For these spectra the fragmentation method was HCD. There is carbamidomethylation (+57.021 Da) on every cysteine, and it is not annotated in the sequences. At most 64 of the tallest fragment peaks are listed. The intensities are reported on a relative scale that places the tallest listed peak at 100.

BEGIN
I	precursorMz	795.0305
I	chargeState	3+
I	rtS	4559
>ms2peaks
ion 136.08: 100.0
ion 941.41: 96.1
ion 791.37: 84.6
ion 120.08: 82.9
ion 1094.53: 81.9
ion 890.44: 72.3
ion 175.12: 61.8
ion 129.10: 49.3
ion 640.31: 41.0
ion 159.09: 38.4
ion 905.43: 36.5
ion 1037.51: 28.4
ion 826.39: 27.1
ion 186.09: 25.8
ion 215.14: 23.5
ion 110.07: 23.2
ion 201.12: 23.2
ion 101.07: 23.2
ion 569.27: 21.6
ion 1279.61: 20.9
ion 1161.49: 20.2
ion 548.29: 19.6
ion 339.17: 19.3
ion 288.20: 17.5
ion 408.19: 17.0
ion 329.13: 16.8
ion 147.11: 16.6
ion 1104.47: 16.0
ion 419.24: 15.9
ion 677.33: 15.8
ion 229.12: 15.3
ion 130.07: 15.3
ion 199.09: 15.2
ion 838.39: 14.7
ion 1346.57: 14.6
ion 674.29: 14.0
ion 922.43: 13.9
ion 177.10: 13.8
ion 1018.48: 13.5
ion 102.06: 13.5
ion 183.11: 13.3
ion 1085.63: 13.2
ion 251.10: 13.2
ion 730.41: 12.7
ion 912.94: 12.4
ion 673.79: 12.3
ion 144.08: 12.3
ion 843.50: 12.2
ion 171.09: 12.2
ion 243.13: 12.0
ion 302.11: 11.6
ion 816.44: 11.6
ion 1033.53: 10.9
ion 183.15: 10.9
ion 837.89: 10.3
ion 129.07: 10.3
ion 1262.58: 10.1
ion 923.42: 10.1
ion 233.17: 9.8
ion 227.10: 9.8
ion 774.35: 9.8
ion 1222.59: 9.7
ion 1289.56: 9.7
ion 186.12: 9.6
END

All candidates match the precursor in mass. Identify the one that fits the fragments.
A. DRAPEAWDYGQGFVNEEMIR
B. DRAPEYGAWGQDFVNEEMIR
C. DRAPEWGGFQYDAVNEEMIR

Pick A, DRAPEAWDYGQGFVNEEMIR. Matched ions (b and y): 21 for A, 13 for B and 9 for C.

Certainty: 99%
Peak annotations:
* 101.07 = Q immonium
* 102.06 = E immonium
* 120.08 = F immonium
* 136.08 = Y immonium
* 159.09 = W immonium
* 175.12 = y_1
* 186.09 = internal GQ
* 227.10 = internal PE
* 288.20 = y_2
* 302.11 = internal WD
* 339.17 = y_5++
* 419.24 = y_3
* 548.29 = y_4
* 569.27 = b_5
* 640.31 = b_6
* 673.79 = b_12++
* 674.29 = b_12++ isotope
* 677.33 = y_5
* 774.35 = y_6-NH3
* 791.37 = y_6
* 826.39 = b_7
* 890.44 = y_7
* 941.41 = b_8
* 1037.51 = y_8
* 1094.53 = y_9
* 1104.47 = b_9
* 1161.49 = b_10
* 1222.59 = y_10
* 1262.58 = y_11-NH3
* 1279.61 = y_11
* 1289.56 = b_11
* 1346.57 = b_12